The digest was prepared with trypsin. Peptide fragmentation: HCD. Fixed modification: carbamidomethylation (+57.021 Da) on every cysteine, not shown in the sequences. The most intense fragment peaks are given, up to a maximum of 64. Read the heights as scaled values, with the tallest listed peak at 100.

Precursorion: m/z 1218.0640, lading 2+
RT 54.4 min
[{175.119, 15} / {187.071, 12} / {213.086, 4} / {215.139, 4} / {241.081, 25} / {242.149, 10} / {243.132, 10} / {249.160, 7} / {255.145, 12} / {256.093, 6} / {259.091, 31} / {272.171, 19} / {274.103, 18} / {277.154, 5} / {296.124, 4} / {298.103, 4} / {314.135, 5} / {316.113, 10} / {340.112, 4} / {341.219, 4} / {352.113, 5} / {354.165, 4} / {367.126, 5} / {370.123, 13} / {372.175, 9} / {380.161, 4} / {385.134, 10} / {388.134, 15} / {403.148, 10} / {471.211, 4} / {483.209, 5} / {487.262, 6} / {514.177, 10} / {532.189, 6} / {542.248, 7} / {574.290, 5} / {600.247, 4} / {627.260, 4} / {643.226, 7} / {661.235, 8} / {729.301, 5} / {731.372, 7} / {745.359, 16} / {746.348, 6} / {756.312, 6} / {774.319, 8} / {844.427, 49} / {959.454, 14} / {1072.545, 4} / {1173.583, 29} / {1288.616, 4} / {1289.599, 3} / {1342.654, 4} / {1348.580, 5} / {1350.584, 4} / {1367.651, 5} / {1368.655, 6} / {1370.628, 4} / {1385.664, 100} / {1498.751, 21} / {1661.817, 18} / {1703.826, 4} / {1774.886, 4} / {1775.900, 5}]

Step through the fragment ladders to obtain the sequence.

The precursor at m/z 1218.0640, charge 2+, has a neutral mass of 2434.113 Da.

y ions: C-terminus first, starting mass water plus a proton (19.018):
y1 175.119: +156.101 = R
y2 272.171: +97.052 = P
y4 487.262: +215.091 = a gap that may be N + T, or Q + S (this step gives no order)
y5 574.290: +87.028 = S
y7 745.359: +171.069 = a gap that may be G + N (this step gives no order)
y8 844.427: +99.068 = V
y9 959.454: +115.027 = D
y10 1072.545: +113.091 = L/I
y11 1173.583: +101.038 = T
y12 1288.616: +115.033 = D
y13 1385.664: +97.048 = P
y14 1498.751: +113.087 = L/I
y15 1661.817: +163.066 = Y
y16 1774.886: +113.069 = L/I
How far from the last y ion to MH+? 660.23 = an open gap

b series, N-terminal residue first, counted from a proton (1.007):
b ion 274.103: +273.096 = a gap that may be C(+57.02) + L/I, or S + W (this step gives no order)
b ion 403.148: +129.045 = E
b ion 532.189: +129.041 = E
b ion 661.235: +129.046 = E
b ion 774.319: +113.084 = L/I

What the steps support is <273.096>EEELYLPDTLDV<171.069>S<215.091>PR; they leave the rest open. Each L may be isoleucine.

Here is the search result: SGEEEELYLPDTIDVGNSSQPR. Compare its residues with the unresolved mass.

273.096: SGE, 273.096 by calculation
171.069: GN, 171.064 by calculation
215.091: SQ, 215.091 by calculation
Total: 2434.114 Da calculated, 2434.113 Da from the precursor.

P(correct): 99%
Peak labels:
y1 175.12
y2 272.17
y4 487.26
y5 574.29
y7 745.36
y8 844.43
y9 959.45
y10 1072.55
y11 1173.58
y12 1288.62
y13 1385.66
y14 1498.75
y15 1661.82
y16 1774.89
b3 274.10
b4 403.15
b5 532.19
b6 661.24
b7 774.32
y2-NH3 255.15
y13-H2O 1367.65
y13-NH3 1368.66
b3-H2O 256.09
b4-H2O 385.13
b5-H2O 514.18
b6-H2O 643.23
b7-H2O 756.31
int. GE 187.07
int. PD 213.09
int. TI 215.14
int. EE-H2O 241.08
int. EL 243.13
int. LY-CO 249.16
int. EE 259.09
int. LY 277.15
int. PDT-H2O 296.12
int. GEE-H2O 298.10
int. PDT 314.14
int. GEE 316.11
int. EEL-H2O 354.17
int. EEE-H2O 370.12
int. EEL 372.18
int. EEE 388.13
int. PDTID 542.25
y16 isotope 1775.90